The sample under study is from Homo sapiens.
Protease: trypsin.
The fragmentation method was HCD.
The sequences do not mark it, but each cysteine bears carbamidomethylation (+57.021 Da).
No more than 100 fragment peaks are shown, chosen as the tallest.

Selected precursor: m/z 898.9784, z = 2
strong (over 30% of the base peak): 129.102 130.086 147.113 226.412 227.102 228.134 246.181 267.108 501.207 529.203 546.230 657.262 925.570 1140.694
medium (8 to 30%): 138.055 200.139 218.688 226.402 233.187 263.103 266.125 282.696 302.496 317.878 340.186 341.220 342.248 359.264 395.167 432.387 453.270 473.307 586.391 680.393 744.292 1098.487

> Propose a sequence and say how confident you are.
1. FDEHQSKPEILNLVK (prob. 0.99)

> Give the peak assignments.
147.113 -> y1 +K, 246.181 -> y2 +V, 359.264 -> y3 +L, 473.307 -> y4 +N, 586.391 -> y5 +L, 925.570 -> y8 +PEI, 1140.694 -> y10 +SK, 263.103 -> b2 +FD, 529.203 -> b4 +EH, 657.262 -> b5 +Q, 744.292 -> b6 +S, 1098.487 -> b9 +KPE, 129.102 -> y1-H2O, 130.086 -> y1-NH3, 501.207 -> a4, 200.139 -> internal LN-CO, 227.102 -> internal PE, 228.134 -> internal LN, 266.125 -> internal HQ, 267.108 -> internal EH, 340.186 -> internal PEI, 341.220 -> internal ILN, 395.167 -> internal EHQ, 453.270 -> internal PEIL, 680.393 -> internal PEILNL